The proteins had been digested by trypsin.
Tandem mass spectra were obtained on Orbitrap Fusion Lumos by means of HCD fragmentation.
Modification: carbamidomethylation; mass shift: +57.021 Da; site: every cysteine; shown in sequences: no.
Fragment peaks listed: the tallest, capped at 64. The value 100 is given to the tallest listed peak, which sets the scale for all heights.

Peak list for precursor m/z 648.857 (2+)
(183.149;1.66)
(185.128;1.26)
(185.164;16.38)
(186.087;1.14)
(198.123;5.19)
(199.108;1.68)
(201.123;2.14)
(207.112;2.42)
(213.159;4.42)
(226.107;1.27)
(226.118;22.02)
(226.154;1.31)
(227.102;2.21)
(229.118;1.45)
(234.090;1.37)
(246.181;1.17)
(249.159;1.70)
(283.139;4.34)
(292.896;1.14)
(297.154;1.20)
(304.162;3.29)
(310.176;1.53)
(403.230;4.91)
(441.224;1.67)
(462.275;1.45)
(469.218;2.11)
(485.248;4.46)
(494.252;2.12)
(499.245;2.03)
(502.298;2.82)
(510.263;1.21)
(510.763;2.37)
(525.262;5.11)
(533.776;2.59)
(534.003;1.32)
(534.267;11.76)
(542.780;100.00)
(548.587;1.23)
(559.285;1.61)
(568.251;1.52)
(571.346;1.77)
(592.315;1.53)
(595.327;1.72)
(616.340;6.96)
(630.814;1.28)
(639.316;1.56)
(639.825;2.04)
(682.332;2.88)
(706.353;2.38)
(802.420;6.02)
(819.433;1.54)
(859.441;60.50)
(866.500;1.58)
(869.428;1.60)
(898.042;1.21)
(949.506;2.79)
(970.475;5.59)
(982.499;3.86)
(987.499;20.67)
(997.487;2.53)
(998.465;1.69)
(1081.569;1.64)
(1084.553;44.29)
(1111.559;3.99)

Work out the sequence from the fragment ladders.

The precursor at m/z 648.857 with charge 2+ has a neutral mass of 1295.699 Da.

y ladder from the C-terminus, baseline water + proton = 19.018:
y2 304.162: +285.144 = a gap that could be E + R, or V + W
y3 403.230: +99.068 = V
y4 502.298: +99.068 = V
y5 616.340: +114.042 = N
y6 802.420: +186.080 = W
y7 859.441: +57.021 = G
y8 987.499: +128.058 = Q
y9 1084.553: +97.054 = P
Final y -> MH+: 212.15 = a gap that could be L/I + V

Combined: [gap 212.15]PQGWNVV[gap 285.144]. These steps give only the mass of each gap.

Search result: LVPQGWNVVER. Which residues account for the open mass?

212.15: LV, 212.152 by calculation
285.144: ER, 285.144 by calculation
Its calculated mass is 1295.699 Da, and the precursor gives 1295.699.

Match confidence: confident
What each peak is: 185.164: a2, 186.087: internal-QG, 198.123: internal-PQ-CO, 201.123: internal-VE-CO, 213.159: b2, 226.118: internal-PQ, 229.118: internal-VE, 283.139: internal-PQG, 304.162: y2, 403.230: y3, 469.218: internal-PQGW, 485.248: y8-H2O²⁺, 494.252: y8²⁺, 502.298: y4, 533.776: y9-H2O²⁺, 534.267: y9-NH3²⁺, 542.780: y9²⁺, 592.315: y10²⁺, 616.340: y5, 682.332: internal-PQGWNV, 802.420: y6, 859.441: y7, 970.475: y8-NH3, 987.499: y8, 1084.553: y9
Apparently also in the isolation window: QSVYIFPEGTR [z=2] - 559.285: y5, 706.353: y6, 819.433: y7, 982.499: y8, 1081.569: y9